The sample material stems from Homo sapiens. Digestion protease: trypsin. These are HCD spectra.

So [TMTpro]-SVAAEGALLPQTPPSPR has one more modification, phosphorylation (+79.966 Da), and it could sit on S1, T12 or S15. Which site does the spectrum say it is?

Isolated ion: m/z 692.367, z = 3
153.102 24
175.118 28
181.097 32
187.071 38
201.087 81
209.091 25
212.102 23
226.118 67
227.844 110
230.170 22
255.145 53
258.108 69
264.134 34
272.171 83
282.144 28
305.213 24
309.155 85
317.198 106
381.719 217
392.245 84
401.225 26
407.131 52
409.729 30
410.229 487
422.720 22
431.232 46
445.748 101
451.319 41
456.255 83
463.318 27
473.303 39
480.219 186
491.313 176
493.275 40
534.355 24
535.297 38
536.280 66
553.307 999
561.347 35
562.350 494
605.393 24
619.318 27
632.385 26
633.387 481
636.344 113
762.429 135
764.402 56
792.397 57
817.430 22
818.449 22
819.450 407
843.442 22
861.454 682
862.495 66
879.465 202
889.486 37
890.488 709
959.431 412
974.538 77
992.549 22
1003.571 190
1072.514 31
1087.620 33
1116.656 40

Fits T12, not S15: y4 at 456.255 and y5 at 553.307. For b3 at 562.350, b4 at 633.387 and b7 at 890.488, T12 gives a match and placement on S1 gives none. [TMTpro]-SVAAEGALLPQT[Phospho]PPSPR, modified at T12.

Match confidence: very strong, 99%
Explained peaks: 175.118 y1, 272.171 y2, 456.255 y4, 553.307 y5, 959.431 y8, 480.219 y8++, 1072.514 y9, 392.245 b1, 491.313 b2, 562.350 b3, 633.387 b4, 762.429 b5, 819.450 b6, 890.488 b7, 1003.571 b8, 1116.656 b9, 255.145 y2-NH3, 535.297 y5-H2O, 536.280 y5-NH3, 636.344 y6-H3PO4, 764.402 y7-H3PO4, 861.454 y8-H3PO4, 431.232 y8-H3PO4++, 974.538 y9-H3PO4, 1087.620 y10-H3PO4, 473.303 b2-H2O, 463.318 a2, 534.355 a3, 605.393 a4, 862.495 a7, 187.071 EG internal, 201.087 AE internal, 226.118 PQ internal, 258.108 AEG internal, 264.134 PPS-H2O internal, 282.144 PPS internal, 407.131 PQT[Phospho] internal, 305.213 intact tag